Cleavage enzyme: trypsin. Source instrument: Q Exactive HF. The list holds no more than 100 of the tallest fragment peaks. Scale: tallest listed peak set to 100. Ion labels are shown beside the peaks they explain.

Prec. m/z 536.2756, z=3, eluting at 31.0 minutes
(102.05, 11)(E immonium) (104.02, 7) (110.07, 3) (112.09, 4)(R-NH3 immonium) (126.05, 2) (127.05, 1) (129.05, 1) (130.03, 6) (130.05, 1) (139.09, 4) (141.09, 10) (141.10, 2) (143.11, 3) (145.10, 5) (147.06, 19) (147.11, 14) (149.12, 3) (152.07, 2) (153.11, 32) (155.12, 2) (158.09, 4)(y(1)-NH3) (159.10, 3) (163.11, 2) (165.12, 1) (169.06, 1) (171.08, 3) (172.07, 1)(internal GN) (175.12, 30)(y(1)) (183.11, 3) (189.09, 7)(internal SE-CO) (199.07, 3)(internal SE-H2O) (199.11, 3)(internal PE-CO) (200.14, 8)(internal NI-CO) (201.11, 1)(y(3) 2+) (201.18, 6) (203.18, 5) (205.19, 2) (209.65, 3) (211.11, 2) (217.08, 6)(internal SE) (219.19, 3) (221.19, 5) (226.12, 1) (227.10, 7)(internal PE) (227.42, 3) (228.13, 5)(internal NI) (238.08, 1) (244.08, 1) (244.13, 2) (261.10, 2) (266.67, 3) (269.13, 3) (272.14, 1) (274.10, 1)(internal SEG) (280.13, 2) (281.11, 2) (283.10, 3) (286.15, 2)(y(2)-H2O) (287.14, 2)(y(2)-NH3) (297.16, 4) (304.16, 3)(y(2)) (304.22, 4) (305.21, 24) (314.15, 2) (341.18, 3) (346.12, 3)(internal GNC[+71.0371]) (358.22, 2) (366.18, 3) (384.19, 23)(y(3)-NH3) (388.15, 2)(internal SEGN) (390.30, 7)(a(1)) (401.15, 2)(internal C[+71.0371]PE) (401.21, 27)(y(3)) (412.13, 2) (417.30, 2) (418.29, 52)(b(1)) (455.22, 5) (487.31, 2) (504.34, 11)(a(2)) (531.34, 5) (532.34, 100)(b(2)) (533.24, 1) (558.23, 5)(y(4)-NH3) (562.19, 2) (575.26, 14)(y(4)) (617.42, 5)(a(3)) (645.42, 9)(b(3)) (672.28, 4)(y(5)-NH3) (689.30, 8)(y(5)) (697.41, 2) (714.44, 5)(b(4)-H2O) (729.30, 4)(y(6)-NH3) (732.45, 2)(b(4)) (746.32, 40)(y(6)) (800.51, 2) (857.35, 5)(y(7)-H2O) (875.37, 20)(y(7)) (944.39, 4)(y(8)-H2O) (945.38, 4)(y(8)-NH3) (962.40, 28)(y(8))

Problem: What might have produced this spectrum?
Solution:
* [+304.2054]-INISEGNC[+71.0371]PER	0.90

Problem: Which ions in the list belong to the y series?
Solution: y1, y2, y3, y4, y5, y6, y7 and y8.

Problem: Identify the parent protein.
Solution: K Homology domain-containing protein (A0A8C2NW77), residues 47 to 57; the same sequence is also encoded elsewhere (other genes: 10).